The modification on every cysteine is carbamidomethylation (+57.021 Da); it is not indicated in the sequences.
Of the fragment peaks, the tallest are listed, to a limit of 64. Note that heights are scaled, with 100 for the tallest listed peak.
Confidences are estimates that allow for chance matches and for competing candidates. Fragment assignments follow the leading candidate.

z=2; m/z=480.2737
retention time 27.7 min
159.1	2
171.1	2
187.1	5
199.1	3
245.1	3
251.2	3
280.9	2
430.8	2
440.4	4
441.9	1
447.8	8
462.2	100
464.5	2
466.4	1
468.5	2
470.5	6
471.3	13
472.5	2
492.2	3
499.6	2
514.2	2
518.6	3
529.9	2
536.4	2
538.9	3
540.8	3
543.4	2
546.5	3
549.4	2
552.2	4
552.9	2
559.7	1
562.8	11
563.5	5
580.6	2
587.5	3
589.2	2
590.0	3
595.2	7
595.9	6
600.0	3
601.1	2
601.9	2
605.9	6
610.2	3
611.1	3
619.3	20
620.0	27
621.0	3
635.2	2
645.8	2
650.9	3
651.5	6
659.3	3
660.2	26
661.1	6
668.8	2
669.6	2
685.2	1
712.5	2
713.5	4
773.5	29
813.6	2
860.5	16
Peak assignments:
y5	587.5
y7	773.5
y8	860.5
b2	187.1
b8	813.6
a2	159.1
prec-18^2	471.3
Rank 1: VSGEDLVIK
Confidence: 99%
Next best: n/a
Chemical formula: C42H74N10O15
Precursor error: -0.7 ppm
Share of listed intensity explained: 17%
Bonds covered: 4 of 8
Precursor neutral mass: 958.533 Da

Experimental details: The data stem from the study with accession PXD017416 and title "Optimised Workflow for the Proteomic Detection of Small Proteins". Organism: Bacillus subtilis subsp. subtilis str. 168. Digestion of the proteins employed trypsin. Which fragmentation method? CID. Low-resolution MS/MS; allow 0.5 m/z on fragment masses.